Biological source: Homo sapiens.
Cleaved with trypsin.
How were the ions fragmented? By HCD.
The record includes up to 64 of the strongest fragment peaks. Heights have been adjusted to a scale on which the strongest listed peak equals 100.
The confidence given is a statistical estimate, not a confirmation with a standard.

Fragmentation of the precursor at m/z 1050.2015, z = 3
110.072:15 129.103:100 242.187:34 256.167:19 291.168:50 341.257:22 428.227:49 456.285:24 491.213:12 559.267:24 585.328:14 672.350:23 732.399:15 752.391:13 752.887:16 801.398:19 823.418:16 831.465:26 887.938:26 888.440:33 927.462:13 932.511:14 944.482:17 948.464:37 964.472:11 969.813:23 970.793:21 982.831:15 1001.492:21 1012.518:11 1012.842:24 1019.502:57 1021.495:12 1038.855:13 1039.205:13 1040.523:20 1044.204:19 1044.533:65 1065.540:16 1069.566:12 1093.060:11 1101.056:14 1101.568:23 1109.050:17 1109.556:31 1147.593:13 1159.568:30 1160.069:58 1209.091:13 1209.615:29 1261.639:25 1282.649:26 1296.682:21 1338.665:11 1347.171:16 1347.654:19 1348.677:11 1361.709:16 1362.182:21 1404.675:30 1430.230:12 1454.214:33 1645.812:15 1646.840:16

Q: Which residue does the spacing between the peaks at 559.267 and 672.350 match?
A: For a gap of 113.083, the match is leucine or isoleucine (L/I), with residue mass 113.084.

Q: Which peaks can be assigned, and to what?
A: 291.168: y_3 +SGK | 428.227: y_4 +H | 559.267: y_5 +M | 672.350: y_6 +L | 801.398: y_7 +E | 948.464: y_8 +F | 1019.502: y_9 +A | 1147.593: y_10 +K | 1261.639: y_11 +N | 752.391: y_13^2 +EI | 1040.523: y_18^2 | 1109.050: y_19^2 +H | 1159.568: y_20^2 +T | 1209.091: y_21^2 +V | 1282.649: y_22^2 +F | 1347.171: y_23^2 +E | 1404.675: y_24^2 +D | 1454.214: y_25^2 +V | 969.813: y_25^3 | 242.187: b_2 +IK | 341.257: b_3 +V | 456.285: b_4 +D | 585.328: b_5 +E | 732.399: b_6 +F | 831.465: b_7 +V | 932.511: b_8 +T | 1069.566: b_9 +H | 1296.682: b_11 +NL | 1645.812: b_14 +SFD | 823.418: b_14^2 | 887.938: b_15^2 +E | 944.482: b_16^2 +I | 1001.492: b_17^2 +N | 1065.540: b_18^2 +K | 1101.056: b_19^2 +A | 129.103: y_1-H2O | 1338.665: y_23-NH3^2 | 1044.204: parent-H2O^3 | 1044.533: parent-NH3^3 | 491.213: int VDEF | 110.072: immonium H | 752.887: y_13^2 iso1 | 888.440: b_15^2 iso1 | 1109.556: y_19^2 iso1 | 1160.069: y_20^2 iso1

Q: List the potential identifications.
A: IKVDEFVTHNLSFDEINKAFELMHSGK
Probability correct: 99%